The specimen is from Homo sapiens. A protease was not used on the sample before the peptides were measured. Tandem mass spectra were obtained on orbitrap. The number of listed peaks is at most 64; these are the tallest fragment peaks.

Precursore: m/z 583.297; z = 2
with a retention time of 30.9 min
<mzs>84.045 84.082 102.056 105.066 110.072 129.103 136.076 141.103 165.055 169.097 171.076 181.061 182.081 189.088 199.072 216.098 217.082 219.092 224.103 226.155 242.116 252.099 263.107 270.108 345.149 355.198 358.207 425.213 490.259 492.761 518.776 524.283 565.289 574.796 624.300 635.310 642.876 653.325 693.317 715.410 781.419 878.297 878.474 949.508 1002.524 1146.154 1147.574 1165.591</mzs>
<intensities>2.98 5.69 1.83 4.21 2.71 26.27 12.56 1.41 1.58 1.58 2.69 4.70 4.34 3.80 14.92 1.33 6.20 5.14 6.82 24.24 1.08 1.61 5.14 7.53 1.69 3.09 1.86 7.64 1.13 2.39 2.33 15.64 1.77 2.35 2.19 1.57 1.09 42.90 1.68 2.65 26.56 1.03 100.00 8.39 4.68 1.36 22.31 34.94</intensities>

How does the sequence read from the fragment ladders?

The precursor appears at m/z 583.297 with charge 2+; its neutral mass is 1164.579 Da.

y ions read from the C-terminal end; the starting point is water plus a proton (19.018):
y1 182.081: +163.063 = Y
y3 425.213: +243.132 = perhaps D + K, or R + S (order unknown)
y4 524.283: +99.070 = V
y5 653.325: +129.042 = E
y6 781.419: +128.094 = K
y7 878.474: +97.055 = P
y8 949.508: +71.034 = A
From the end of the y ladder to the whole peptide (MH+): 216.08 = perhaps C + L/I, or D + T, or E + S (order unknown)

Sequence with mass gaps: {216.08}APKEV{243.132}Y.

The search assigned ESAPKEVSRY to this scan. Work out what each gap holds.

216.08: ES, 216.075 by calculation
243.132: SR, 243.133 by calculation
The whole peptide comes to 1164.578 Da, against 1164.579 measured.

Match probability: 99%
Labelled peaks:
182.081 → y1
425.213 → y3
524.283 → y4
653.325 → y5
781.419 → y6
878.474 → y7
949.508 → y8
518.776 → y9^2+
217.082 → b2
492.761 → b9^2+
635.310 → y5-H2O
199.072 → b2-H2O
270.108 → b3-H2O
624.300 → b6-H2O
102.056 → a1
189.088 → a2
1165.591 → parent
141.103 → AP-CO internal
169.097 → AP internal
226.155 → PK internal
355.198 → PKE internal
84.045 → immonium E-H2O
84.082 → immonium K-NH3
136.076 → immonium Y